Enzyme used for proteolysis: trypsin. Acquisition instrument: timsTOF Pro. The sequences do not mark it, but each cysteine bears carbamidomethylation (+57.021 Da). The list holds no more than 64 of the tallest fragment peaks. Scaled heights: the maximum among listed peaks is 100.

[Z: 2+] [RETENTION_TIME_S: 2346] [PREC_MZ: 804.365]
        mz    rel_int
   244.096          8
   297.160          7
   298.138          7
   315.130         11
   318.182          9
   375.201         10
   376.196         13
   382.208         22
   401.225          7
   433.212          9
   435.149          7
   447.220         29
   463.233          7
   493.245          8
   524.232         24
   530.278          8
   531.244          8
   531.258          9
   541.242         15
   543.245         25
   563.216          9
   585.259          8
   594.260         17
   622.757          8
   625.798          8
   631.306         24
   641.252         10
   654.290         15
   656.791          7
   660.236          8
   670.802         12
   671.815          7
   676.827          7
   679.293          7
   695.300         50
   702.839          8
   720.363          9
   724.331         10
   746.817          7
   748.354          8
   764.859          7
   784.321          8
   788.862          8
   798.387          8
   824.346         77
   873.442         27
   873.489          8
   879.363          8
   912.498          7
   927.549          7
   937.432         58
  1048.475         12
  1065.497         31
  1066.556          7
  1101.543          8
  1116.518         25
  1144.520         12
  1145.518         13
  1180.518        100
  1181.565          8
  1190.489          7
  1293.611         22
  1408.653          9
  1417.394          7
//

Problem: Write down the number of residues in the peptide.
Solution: Residue count: 15.

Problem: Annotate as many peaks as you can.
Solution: y11 at 1180.518 | y8 at 824.346 | y9 at 937.432 | y7 at 695.300 | y10 at 1065.497 | y5 at 447.220 | y11-CH4SO at 1116.518 | b5 at 543.245 | y7-CH4SO at 631.306 | y12 at 1293.611 | y6 at 594.260 | y10-NH3 at 1048.475 | b3 at 315.130

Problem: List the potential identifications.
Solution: EANIDQLETM[+15.9949]AGGDK
Confidence: very high, 99%